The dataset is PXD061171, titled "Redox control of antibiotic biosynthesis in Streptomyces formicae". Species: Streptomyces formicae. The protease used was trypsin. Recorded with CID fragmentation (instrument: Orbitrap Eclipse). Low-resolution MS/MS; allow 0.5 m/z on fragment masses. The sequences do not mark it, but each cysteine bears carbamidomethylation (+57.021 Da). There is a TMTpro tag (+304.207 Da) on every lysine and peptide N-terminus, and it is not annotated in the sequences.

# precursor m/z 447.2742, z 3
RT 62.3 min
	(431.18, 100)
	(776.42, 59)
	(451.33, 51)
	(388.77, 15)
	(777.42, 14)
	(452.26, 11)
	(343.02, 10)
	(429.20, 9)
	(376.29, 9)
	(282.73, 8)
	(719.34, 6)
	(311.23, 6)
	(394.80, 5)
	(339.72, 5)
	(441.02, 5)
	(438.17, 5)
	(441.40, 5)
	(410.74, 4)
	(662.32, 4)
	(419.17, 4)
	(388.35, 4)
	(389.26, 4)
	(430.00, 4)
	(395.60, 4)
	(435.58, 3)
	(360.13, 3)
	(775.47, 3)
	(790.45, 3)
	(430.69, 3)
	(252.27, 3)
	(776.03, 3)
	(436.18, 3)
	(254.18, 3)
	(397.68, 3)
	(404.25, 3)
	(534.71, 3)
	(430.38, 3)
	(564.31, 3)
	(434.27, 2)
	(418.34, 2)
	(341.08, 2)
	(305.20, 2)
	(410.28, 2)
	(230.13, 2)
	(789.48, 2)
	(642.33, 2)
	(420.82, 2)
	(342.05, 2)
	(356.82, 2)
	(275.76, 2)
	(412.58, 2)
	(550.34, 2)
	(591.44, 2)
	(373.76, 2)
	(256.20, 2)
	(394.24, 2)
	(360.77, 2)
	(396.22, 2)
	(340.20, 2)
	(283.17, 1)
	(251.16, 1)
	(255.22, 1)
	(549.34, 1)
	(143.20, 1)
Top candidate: DELGGIK
ID confidence: 98%
Mass error: +0.3 ppm; Matched intensity: 39%; Cleavages seen: 4 of 6; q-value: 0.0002; Protein: Vitamin B12 ABC transporter, B12-binding component BtuF (KY5_3634, A0A291QAK3); Protein positions: 100-106; Species: Streptomyces formicae; Precursor neutral mass: 1338.801 Da; Order not fixed by the main ion series: D1-L3
Matched peaks:
m/z 339.72: y4²⁺
m/z 388.77: b5²⁺
m/z 451.33: y1
m/z 452.26: y1 iso1
m/z 564.31: y2
m/z 662.32: b3
m/z 719.34: b4
m/z 776.42: b5
m/z 777.42: b5 iso1